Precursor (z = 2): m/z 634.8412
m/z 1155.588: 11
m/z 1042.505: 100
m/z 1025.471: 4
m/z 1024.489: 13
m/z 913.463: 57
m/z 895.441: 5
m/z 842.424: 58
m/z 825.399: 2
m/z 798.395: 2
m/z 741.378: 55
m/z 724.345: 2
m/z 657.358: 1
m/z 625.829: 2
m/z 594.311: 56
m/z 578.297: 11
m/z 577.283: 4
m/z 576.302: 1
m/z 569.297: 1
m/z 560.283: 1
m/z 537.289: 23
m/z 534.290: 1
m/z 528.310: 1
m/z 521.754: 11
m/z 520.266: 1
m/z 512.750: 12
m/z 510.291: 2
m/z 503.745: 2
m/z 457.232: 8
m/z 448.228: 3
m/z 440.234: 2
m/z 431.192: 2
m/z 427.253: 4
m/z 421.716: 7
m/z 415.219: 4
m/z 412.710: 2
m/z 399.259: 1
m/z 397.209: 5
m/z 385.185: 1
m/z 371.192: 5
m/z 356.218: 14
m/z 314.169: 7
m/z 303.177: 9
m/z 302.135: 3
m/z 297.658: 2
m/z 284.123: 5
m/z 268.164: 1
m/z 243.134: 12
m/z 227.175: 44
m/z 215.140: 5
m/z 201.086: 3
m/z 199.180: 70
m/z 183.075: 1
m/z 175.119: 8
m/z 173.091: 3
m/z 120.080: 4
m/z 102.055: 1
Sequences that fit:
* ILEATFGPHQR: 99%
Monoisotopic mass: 1267.6673 Da
Share of listed intensity explained: 98%
Cleavages seen: 10 of 10
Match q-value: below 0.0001
Protein: Uncharacterized protein (SMACR_08935, A0A8S8ZPW9)
Position in protein: 413-423
Observed mass: 1267.668 Da
Identified fragments: y1 at 175.119 | y2 at 303.177 | y3 at 440.234 | y4 at 537.289 | y5 at 594.311 | y5++ at 297.658 | y6 at 741.378 | y6++ at 371.192 | y7 at 842.424 | y7++ at 421.716 | y8 at 913.463 | y8++ at 457.232 | y9 at 1042.505 | y9++ at 521.754 | y10 at 1155.588 | y10++ at 578.297 | b2 at 227.175 | b3 at 356.218 | b4 at 427.253 | y4-NH3 at 520.266 | y5-NH3 at 577.283 | y6-NH3 at 724.345 | y7-NH3 at 825.399 | y7-H2O++ at 412.710 | y8-H2O at 895.441 | y8-H2O++ at 448.228 | y9-H2O at 1024.489 | y9-NH3 at 1025.471 | y9-H2O++ at 512.750 | y10-H2O++ at 569.297 | b5-H2O at 510.291 | b6-H2O at 657.358 | a2 at 199.180 | a4 at 399.259 | p-H2O++ at 625.829 | AT internal at 173.091 | EA-H2O internal at 183.075 | EA internal at 201.086 | LE-CO internal at 215.140 | LE internal at 243.134 | EAT-H2O internal at 284.123 | EAT internal at 302.135 | LEA internal at 314.169 | LEAT internal at 415.219 | imm(E) at 102.055 | imm(F) at 120.080

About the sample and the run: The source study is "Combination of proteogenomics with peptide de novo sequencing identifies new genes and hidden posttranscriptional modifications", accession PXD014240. Derived from Sordaria macrospora. Experimental condition: strain: R19027 (wild type); genotype: wild type; genome: PRJNA391581; material: mycelium; time: 7 days; medium: BMM liquid medium; method: trypsin digestion, pH 8. The digestion used trypsin.